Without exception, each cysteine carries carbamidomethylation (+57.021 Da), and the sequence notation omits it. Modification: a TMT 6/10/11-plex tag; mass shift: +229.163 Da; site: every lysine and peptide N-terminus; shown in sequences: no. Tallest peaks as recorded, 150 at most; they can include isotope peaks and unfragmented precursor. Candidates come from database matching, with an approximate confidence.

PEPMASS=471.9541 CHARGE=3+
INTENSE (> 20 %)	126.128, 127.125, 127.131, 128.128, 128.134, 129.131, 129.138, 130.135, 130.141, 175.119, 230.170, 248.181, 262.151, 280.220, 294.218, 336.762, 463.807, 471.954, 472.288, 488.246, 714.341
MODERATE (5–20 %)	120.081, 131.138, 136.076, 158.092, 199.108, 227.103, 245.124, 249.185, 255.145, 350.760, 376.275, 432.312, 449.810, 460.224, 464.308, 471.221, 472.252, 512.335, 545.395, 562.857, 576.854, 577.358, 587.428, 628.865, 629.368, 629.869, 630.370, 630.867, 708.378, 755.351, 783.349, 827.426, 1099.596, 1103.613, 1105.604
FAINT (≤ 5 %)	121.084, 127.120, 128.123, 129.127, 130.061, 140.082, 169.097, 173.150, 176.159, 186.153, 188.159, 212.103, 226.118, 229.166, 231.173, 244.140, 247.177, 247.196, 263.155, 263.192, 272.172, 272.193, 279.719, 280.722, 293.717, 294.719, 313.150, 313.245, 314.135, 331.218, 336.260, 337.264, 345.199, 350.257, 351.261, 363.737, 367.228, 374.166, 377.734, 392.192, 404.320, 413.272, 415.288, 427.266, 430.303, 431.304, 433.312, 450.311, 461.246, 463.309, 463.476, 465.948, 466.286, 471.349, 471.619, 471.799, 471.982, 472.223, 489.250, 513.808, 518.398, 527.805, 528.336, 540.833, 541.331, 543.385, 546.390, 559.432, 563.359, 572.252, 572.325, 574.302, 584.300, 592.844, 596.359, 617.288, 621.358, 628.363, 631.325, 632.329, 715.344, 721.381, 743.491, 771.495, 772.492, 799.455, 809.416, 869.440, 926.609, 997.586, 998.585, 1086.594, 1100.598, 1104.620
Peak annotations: 175.119 is y1 +R, 262.151 is y2 +S, 488.246 is y4 +PE, 617.288 is y5 +E, 714.341 is y6 +P, 827.426 is y7 +L, 587.428 is b1 +K, 294.218 is b1^2, 350.760 is b2^2 +L, 926.609 is b4 +PE, 463.807 is b4^2, 512.335 is b5^2 +P, 576.854 is b6^2 +E, 158.092 is y1-NH3, 244.140 is y2-H2O, 245.124 is y2-NH3, 374.166 is y3-NH3, 809.416 is y7-H2O, 559.432 is a1, 465.948 is precursor-H2O^3, 471.954 is precursor^3, 314.135 is int PES, 230.170 is intact tag, 126.128 is reporter ion, 127.120 is reporter ion, 127.125 is reporter ion, 127.131 is reporter ion, 128.123 is reporter ion, 128.128 is reporter ion, 128.134 is reporter ion, 129.127 is reporter ion, 129.131 is reporter ion, 129.138 is reporter ion, 130.135 is reporter ion, 130.141 is reporter ion, 131.138 is reporter ion, 231.173 is intact tag 13C, 263.155 is y2 13C, 294.719 is b1^2 13C, 351.261 is b2^2 13C, 464.308 is b4^2 13C, 466.286 is precursor-H2O^3 13C, 489.250 is y4 13C, 577.358 is b6^2 13C, 715.344 is y6 13C
Plausible peptides:
#1 KLPEPESR [very strong, 99%]
Molecular formula: C57[13C]8H110N14[15N]2O18; Calculated mass: 1412.8393 Da; Explained intensity: 56%; Bond coverage: 7 of 7; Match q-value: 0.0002; Source protein: Cell surface glycoprotein MUC18 (MCAM, P43121); Observed mass: 1412.840 Da

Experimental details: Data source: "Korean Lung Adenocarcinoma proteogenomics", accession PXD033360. Sampled organism(s): Homo sapiens. Sample details: material: lung tissue; clinical group: never-smoker lung adenocarcinoma without EGFR or ALK alteration; extract: tryptic peptides, high-pH reversed-phase fraction, global proteome; fraction: 24. Proteins were digested with trypsin. Which instrument and fragmentation? Q Exactive and HCD.